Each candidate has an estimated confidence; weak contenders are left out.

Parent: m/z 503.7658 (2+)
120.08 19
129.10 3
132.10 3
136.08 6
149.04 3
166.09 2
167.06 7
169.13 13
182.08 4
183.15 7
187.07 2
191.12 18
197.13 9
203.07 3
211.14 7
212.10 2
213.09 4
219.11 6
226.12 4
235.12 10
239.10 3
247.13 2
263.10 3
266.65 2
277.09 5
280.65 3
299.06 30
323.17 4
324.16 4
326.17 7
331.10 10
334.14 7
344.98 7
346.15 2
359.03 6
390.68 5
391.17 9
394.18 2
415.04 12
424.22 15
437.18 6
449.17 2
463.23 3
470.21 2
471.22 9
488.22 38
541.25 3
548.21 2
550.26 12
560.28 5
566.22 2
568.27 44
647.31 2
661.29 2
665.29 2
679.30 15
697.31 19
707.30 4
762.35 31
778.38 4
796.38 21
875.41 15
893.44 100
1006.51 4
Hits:
  LPVEPHSDL - secure, 99%
Mass error: +3.9 ppm
Species: Homo sapiens
Measured neutral mass: 1005.517 Da
Order not shown by the fragments: V3-E4, H6-S7
Interpreted peaks:
132.10: y1
169.13: int. PV-CO
183.15: a2
197.13: int. PV
203.07: int. SD
211.14: b2
235.12: int. PH
247.13: y2
326.17: int. PVE
437.18: int. PHSD
463.23: int. VEPH
471.22: y4
550.26: y5-H2O
560.28: int. PVEPH
568.27: y5
647.31: int. PVEPHS
679.30: y6-H2O
778.38: y7-H2O
796.38: y7
893.44: y8
1006.51: p

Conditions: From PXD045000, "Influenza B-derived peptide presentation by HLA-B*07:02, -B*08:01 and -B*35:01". Material from Homo sapiens was analysed. Sample details: strain: C1R.B*35:01; material: B-lymphoblastoid cells; genotype: transfected with HLA-B*35:01; treatment: uninfected; extract: HLA class I peptides immunopurified with W6/32 antibody; fraction: pool 4. Prep note: protease digestion skipped. Run on Q Exactive.